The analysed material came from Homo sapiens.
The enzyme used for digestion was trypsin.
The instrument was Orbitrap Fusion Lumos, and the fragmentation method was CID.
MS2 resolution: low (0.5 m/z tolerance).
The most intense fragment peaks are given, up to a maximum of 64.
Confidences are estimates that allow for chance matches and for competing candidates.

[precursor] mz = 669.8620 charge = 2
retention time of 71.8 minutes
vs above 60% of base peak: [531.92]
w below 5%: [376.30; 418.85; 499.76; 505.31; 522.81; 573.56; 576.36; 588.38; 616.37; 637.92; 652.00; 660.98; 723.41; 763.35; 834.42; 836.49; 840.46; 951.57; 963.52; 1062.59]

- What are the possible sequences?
  YLPELM[Oxidation]AEK[TMT6plex] (prob. 99%)

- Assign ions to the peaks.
  m/z 376.30: y1
m/z 505.31: y2
m/z 576.36: y3
m/z 723.41: y4
m/z 836.49: y5
m/z 1062.59: y7
m/z 531.92: y7++
m/z 616.37: b5
m/z 763.35: b6
m/z 834.42: b7
m/z 963.52: b8

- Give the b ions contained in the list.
  b5, b6, b7 and b8.

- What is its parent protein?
  KH domain-containing, RNA-binding, signal transduction-associated protein 1 (KHDRBS1, Q07666), residues 103 to 111 (shared; other genes: 2).